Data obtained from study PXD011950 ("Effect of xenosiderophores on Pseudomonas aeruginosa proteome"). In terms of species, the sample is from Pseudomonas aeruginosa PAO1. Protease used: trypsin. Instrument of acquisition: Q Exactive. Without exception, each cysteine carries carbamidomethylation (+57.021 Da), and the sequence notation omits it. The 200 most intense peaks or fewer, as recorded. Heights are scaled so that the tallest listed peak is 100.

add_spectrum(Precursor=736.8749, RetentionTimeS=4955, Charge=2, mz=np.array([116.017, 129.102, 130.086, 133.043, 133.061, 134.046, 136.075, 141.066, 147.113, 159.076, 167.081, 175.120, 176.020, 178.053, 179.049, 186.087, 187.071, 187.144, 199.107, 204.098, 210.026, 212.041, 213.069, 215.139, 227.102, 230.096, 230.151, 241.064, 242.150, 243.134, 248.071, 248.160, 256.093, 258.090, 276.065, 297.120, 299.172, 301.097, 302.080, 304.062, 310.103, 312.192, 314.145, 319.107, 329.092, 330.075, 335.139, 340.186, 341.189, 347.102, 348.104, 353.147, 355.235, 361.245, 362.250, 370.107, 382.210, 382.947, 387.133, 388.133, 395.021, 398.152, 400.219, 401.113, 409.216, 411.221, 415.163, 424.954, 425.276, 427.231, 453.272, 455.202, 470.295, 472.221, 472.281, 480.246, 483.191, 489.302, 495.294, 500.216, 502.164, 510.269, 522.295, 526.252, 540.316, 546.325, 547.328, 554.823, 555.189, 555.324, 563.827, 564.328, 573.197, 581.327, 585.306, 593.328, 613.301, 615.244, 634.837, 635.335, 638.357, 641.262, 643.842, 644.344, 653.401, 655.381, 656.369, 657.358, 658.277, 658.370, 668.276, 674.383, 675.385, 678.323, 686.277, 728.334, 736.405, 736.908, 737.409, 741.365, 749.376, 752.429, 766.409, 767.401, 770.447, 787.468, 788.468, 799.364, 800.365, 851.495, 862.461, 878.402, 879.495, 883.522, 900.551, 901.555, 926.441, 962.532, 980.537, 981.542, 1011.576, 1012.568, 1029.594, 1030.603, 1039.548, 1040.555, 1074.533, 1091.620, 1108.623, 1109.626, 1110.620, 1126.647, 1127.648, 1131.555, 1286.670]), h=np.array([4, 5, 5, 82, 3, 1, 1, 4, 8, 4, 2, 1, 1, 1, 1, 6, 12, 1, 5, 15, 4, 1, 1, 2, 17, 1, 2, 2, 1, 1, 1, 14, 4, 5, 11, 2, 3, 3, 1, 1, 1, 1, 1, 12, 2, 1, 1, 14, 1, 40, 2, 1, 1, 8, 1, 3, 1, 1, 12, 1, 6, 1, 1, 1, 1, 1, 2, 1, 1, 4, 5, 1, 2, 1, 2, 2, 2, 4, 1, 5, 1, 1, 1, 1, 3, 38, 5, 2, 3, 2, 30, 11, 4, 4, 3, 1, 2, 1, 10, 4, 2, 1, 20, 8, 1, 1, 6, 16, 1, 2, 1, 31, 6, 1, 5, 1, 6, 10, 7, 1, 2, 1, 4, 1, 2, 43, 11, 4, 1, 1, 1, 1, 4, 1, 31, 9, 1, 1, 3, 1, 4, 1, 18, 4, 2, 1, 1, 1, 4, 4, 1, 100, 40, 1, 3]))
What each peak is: y1 +K = 147.113, y2 +T = 248.160, y3 +L = 361.245, y4 +Q = 489.302, y5 +G = 546.325, y6 +Q = 674.383, y7 +L = 787.468, y8 +L = 900.551, y9 +E = 1029.594, y10 +P = 1126.647, y10^2+ = 563.827, y11 +C = 1286.670, y11^2+ = 643.842, b2 +AD = 187.071, b3 +C = 347.102, b5 +PE = 573.197, b6 +L = 686.277, b7 +L = 799.364, y1-H2O = 129.102, y1-NH3 = 130.086, y2-H2O = 230.151, y4-NH3 = 472.281, y6-H2O = 656.369, y6-NH3 = 657.358, y7-NH3 = 770.447, y8-NH3 = 883.522, y9-H2O = 1011.576, y10-NH3 = 1109.626, y10-H2O^2+ = 554.823, y11-H2O^2+ = 634.837, b3-H2O = 329.092, b5-H2O = 555.189, b6-H2O = 668.276, a2 = 159.076, a3 = 319.107, internal QG = 186.087, internal LT-CO = 187.144, internal PE-CO = 199.107, internal LT = 215.139, internal PE = 227.102, internal CP-CO = 230.096, internal LQ = 242.150, internal EL = 243.134, internal DC-CO = 248.071, internal CP = 258.090, internal DC = 276.065, internal LQG = 299.172, internal QGQ = 314.145, internal PEL = 340.186, internal LLQ = 355.235, internal CPE = 387.133, internal GQLT = 400.219, internal LQGQ = 427.231, internal PELL = 453.272, internal CPEL = 500.216, internal DCPE = 502.164, internal PELLQ = 581.327, immonium C(cam) = 133.043, immonium C(cam) isotope = 134.046, internal PEL isotope = 341.189, b3 isotope = 348.104, y3 isotope = 362.250, internal CPE isotope = 388.133, y5 isotope = 547.328, y10-H2O^2+ isotope = 555.324, y10^2+ isotope = 564.328, y11-H2O^2+ isotope = 635.335, y11^2+ isotope = 644.344, y6 isotope = 675.385, y7 isotope = 788.468, b7 isotope = 800.365, y8 isotope = 901.555, y9 isotope = 1030.603, y10-NH3 isotope = 1110.620, y10 isotope = 1127.648
Rank 1: ADCPELLQGQLTK (prob. 99%)
Modifications: only the fixed ones
Elemental formula: C62H105N17O22S
Calculated mass: 1471.7341 Da
Precursor error: +0.8 ppm
Bond coverage: 11 of 12
Protein's organism: Pseudomonas aeruginosa
Observed mass: 1471.735 Da
Cleavage: one end was not made by the enzyme